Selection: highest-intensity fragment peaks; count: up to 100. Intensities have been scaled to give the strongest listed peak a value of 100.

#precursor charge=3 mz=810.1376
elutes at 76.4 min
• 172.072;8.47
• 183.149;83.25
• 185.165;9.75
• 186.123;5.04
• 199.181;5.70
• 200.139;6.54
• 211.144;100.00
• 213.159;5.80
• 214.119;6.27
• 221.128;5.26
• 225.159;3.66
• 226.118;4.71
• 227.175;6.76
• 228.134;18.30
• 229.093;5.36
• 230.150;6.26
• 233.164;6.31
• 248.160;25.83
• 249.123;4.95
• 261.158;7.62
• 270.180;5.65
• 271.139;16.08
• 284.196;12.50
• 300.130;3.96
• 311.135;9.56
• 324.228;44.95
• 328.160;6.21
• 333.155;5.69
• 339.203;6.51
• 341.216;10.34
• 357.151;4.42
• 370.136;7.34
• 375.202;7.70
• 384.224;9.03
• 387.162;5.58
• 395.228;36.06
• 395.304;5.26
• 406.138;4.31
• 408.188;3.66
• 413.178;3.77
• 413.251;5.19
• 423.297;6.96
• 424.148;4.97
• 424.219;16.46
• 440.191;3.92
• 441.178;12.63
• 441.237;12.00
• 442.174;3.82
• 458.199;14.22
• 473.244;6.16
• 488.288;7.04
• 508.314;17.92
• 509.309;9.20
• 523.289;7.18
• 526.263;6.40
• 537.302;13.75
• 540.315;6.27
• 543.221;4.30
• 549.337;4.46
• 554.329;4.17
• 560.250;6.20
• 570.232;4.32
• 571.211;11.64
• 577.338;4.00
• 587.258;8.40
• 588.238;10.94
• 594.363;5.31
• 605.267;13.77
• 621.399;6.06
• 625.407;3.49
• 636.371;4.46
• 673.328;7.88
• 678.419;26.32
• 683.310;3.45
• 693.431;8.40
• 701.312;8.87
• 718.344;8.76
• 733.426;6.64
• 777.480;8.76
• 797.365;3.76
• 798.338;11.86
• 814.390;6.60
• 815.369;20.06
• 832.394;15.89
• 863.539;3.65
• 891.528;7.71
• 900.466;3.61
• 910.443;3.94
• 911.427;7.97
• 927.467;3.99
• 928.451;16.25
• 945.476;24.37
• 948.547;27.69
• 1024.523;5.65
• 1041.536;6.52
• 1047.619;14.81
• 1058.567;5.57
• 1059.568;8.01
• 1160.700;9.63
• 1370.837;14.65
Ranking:
#1 TGNNAFINLIPLLVGNVGLIFTK | uncertain, 50%
#2 TGNNAFLNLIPLLVGNVGLIFTK | uncertain, 50%
What each peak is (best match): 324.228 is int. LIP; 395.228 is y3; 948.547 is y9; 678.419 is y6; 248.160 is y2; 945.476 is b9; 815.369 is b8-17; 508.314 is y4; 928.451 is b9-17; 271.139 is int. VGN; 832.394 is b8; 1047.619 is y10; 1370.837 is y13; 458.199 is b5; 605.267 is b6; 284.196 is int. GLI; 588.238 is b6-17; 341.216 is int. INL; 1160.700 is y11; 384.224 is int. LVGN; 718.344 is b7; 777.480 is y7; 587.258 is b6-18; 891.528 is y8; 375.202 is int. FIN; 370.136 is b4-17; 488.288 is int. FINL; 423.297 is int. PLLV; 814.390 is b8-18; 1041.536 is b10-17; 230.150 is y2-18; 328.160 is int. GNVG; 621.399 is y5; 333.155 is int. NAF; 270.180 is int. LVG; 387.162 is b4; 1058.567 is b10; 594.363 is int. PLLVGN; 357.151 is int. GNNA; 927.467 is b9-18; 300.130 is int. NNA; 440.191 is b5-18

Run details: Protease used: trypsin. Fragment ions were generated by HCD.